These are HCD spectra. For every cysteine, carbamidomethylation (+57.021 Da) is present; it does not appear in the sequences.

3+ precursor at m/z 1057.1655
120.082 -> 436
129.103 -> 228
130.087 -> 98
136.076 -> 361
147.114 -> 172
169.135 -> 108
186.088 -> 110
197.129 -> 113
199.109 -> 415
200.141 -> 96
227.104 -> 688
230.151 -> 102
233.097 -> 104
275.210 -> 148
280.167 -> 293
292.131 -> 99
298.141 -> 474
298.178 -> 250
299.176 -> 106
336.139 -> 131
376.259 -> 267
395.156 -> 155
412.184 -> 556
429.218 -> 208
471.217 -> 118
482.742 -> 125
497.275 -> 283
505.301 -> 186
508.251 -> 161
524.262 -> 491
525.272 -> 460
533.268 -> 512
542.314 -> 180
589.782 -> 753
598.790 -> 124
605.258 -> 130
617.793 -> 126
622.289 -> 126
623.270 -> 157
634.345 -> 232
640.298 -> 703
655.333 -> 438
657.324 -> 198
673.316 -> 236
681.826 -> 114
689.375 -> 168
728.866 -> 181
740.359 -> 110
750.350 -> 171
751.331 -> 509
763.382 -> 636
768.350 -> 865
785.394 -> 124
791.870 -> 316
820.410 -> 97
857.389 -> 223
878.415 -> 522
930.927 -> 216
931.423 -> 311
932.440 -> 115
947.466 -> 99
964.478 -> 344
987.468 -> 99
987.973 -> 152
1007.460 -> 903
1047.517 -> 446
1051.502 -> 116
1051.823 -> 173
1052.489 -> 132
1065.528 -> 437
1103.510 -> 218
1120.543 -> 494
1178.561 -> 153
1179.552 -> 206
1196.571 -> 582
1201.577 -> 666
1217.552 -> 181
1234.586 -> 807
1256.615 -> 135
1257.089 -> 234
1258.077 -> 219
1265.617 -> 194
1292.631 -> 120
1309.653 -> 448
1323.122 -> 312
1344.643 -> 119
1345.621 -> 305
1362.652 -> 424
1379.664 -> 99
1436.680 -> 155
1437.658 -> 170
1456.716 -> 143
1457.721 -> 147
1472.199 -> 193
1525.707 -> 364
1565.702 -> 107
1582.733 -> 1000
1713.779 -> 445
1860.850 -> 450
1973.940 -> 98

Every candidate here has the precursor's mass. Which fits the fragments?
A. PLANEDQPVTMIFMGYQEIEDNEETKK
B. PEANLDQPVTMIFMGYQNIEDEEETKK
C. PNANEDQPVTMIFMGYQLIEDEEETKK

Answer B: PEANLDQPVTMIFMGYQNIEDEEETKK.

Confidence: very strong, 99%
Assignments: 147.114 [y1]; 275.210 [y2]; 376.259 [y3]; 505.301 [y4]; 634.345 [y5]; 763.382 [y6]; 878.415 [y7]; 1007.460 [y8]; 1120.543 [y9]; 1234.586 [y10]; 617.793 [y10++]; 1362.652 [y11]; 681.826 [y11++]; 1525.707 [y12]; 1582.733 [y13]; 791.870 [y13++]; 1713.779 [y14]; 857.389 [y14++]; 1860.850 [y15]; 930.927 [y15++]; 1973.940 [y16]; 987.468 [y16++]; 1103.510 [y18++]; 1201.577 [y20++]; 1265.617 [y21++]; 1323.122 [y22++]; 1379.664 [y23++]; 1436.680 [y24++]; 1472.199 [y25++]; 227.104 [b2]; 298.141 [b3]; 412.184 [b4]; 525.272 [b5]; 640.298 [b6]; 768.350 [b7]; 964.478 [b9]; 1065.528 [b10]; 1196.571 [b11]; 1309.653 [b12]; 1456.716 [b13]; 129.103 [y1-H2O]; 130.087 [y1-NH3]; 1217.552 [y10-NH3]; 1344.643 [y11-H2O]; 1345.621 [y11-NH3]; 673.316 [y11-NH3++]; 1565.702 [y13-NH3]; 1257.089 [y21-NH3++]; 395.156 [b4-NH3]; 622.289 [b6-H2O]; 623.270 [b6-NH3]; 750.350 [b7-H2O]; 751.331 [b7-NH3]; 1047.517 [b10-H2O]; 1178.561 [b11-H2O]; 1179.552 [b11-NH3]; 1292.631 [b12-NH3]; 199.109 [a2]; 497.275 [a5]; 740.359 [a7]; 1051.502 [precursor-NH3+++]; 169.135 [int PV-CO]; 186.088 [int AN]; 197.129 [int PV]; 230.151 [int TK]; 233.097 [int TM]; 280.167 [int PVT-H2O]; 292.131 [int YQ]; 298.178 [int PVT]; 299.176 [int ANL]; 336.139 [int FMG]; 429.218 [int PVTM]; 689.375 [int PVTMIF]; 120.082 [imm F]; 136.076 [imm Y]; 931.423 [y15++ isotope]; 987.973 [y16++ isotope]; 1457.721 [b13 isotope]